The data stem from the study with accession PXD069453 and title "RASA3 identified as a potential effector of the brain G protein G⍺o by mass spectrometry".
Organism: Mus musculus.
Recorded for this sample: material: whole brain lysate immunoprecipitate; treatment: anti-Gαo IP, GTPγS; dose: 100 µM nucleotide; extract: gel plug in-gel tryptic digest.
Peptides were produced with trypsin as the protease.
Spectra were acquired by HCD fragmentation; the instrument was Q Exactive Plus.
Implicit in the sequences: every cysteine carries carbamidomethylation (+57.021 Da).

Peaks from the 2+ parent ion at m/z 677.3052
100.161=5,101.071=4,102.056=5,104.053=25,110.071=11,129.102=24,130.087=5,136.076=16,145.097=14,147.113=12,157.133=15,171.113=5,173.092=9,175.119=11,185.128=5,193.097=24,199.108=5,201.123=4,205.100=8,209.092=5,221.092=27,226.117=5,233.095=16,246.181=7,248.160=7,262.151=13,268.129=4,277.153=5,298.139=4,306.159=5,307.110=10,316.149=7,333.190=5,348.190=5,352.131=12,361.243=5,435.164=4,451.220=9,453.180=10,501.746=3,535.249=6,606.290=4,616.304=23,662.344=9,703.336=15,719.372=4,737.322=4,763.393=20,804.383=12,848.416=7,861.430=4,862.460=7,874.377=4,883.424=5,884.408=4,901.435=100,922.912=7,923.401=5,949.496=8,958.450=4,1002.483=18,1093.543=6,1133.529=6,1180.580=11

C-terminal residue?
That is arginine (R).

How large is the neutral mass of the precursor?
Multiplying (m/z − 1.00728) by 2 gives a neutral mass of 1352.596 Da.

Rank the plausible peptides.
GYMTPTSPAGSER, 0.90

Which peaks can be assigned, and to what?
901.435 [y9]; 221.092 [b2]; 104.053 [Imm-M]; 193.097 [a2]; 616.304 [y6]; 1002.483 [y10]; 233.095 [internal MT]; 136.076 [Imm-Y]; 703.336 [y7]; 352.131 [b3]; 804.383 [y8]; 175.119 [y1]; 453.180 [b4]; 451.220 [y9 2+]; 205.100 [internal MT-CO]; 1133.529 [y11]; 199.108 [internal TP]; 102.056 [Imm-E]; 226.117 [internal PAG]; 171.113 [internal TP-CO]; 883.424 [y9-H2O]; 435.164 [b4-H2O]; 884.408 [y9-NH3]; 501.746 [y10 2+]

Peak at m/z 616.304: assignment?
m/z 616.304: y6, the last 6 residues (PAGSER), charge 1+.

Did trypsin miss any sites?
Zero missed sites.

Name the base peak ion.
m/z 901.435 is identified as y9, representing the last 9 residues (PTSPAGSER), charge 1+.

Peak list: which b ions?
b2, b3 and b4.